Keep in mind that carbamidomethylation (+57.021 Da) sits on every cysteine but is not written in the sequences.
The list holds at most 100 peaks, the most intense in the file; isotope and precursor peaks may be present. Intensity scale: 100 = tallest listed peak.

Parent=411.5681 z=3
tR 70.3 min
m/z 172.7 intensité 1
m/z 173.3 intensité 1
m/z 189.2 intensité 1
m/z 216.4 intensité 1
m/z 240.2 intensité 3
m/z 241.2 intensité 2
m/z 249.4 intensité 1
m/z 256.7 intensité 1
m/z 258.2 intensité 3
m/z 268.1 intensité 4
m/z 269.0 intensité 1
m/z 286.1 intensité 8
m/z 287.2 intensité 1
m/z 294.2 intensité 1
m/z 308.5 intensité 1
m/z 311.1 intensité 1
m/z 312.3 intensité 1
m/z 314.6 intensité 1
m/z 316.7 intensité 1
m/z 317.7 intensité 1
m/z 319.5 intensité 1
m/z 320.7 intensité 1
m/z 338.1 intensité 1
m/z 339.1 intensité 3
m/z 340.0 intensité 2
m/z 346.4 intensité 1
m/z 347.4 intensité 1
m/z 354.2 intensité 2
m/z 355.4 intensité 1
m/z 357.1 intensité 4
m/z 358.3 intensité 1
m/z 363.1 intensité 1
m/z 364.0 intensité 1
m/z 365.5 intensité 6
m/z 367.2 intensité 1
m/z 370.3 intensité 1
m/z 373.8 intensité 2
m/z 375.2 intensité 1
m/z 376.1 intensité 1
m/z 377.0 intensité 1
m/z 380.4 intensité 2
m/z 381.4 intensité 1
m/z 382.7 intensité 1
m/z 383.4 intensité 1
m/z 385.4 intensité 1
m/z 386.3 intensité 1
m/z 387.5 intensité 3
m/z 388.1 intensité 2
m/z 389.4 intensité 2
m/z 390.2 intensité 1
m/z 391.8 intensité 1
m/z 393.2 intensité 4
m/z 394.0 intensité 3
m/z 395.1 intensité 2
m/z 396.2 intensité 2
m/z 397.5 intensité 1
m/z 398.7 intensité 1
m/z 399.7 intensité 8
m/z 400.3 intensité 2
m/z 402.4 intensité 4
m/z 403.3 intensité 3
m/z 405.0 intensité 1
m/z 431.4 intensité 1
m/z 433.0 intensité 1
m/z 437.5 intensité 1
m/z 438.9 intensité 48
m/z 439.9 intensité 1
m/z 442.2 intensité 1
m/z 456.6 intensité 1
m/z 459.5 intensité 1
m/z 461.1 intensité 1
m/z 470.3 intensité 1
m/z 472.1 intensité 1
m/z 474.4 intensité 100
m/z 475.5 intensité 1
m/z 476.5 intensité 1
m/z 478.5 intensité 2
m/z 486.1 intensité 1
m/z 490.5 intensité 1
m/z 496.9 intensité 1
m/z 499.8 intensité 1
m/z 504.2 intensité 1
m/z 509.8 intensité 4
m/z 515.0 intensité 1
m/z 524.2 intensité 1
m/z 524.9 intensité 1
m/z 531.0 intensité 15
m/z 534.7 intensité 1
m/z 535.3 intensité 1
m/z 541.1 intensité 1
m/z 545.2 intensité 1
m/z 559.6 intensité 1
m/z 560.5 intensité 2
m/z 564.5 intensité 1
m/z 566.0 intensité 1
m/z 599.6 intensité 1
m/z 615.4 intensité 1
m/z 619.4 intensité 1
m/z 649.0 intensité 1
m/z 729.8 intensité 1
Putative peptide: DGLAFNALIHR(+6.02)
Posterior probability: 0.99
Elemental formula: C49[13C]6H87N17O15; Monoisotopic mass: 1231.6769 Da; Mass error: +4.5 ppm; Share of listed intensity explained: 63%; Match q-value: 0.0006; Precursor neutral mass: 1231.682 Da; Order taken from the database: D1-G2, N6-R11
Peak assignments: 258.2 [a3] | 268.1 [b3-H2O] | 286.1 [b3] | 339.1 [b4-H2O] | 357.1 [b4] | 358.3 [b4 isotope] | 365.5 [y6++] | 438.9 [y7++] | 474.4 [y8++] | 531.0 [y9++]

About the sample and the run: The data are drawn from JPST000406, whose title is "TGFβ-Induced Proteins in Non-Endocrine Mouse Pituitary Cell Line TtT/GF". Source species: Mus musculus. Recorded for this sample: strain: TtT/GF; material: cultured cells; silac mix: vehicle (light) and SB431542 TGFβ receptor I inhibitor (heavy); fraction: fraction 16. The peptides come from proteins digested with trypsin. The data come from LTQ Orbitrap. MS2 resolution: low (0.5 m/z tolerance).